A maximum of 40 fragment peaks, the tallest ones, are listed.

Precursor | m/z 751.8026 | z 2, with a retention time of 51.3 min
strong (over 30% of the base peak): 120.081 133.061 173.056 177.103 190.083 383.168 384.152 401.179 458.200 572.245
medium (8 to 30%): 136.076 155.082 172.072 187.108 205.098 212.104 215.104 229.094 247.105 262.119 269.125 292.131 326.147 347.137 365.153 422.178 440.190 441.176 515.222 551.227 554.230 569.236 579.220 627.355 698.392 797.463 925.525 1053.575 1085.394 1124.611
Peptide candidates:
1. GFGDGYNGYGGGPGGGN (0.99)
Chemical formula: C64H83N19O24 | Theoretical neutral mass: 1501.5858 Da | Explained intensity: 75% | Protein match: Heterogeneous nuclear ribonucleoproteins A2/B1 (HNRNPA2B1, P22626) | Order not fixed by the main ion series: G1-F2, D4-Y9, P13-G14
Fragment assignments: y5 at 401.179; y1 at 133.061; F immonium at 120.081; y6 at 458.200; y2-NH3 at 173.056; y8 at 572.245; y2 at 190.083; y5-NH3 at 384.152; a2 at 177.103; int GGGP at 269.125; b2 at 205.098; Y immonium at 136.076; y3 at 247.105; y7 at 515.222; int GGP at 212.104; int GP at 155.082; b6-H2O at 579.220; b3 at 262.119; y2-H2O at 172.072; y6-NH3 at 441.176; y3-H2O at 229.094; b12-NH3 at 1085.394

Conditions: Species sampled: Homo sapiens. Experimental condition: material: cultured cells; fraction: HILIC fraction 12. Fragmented by HCD.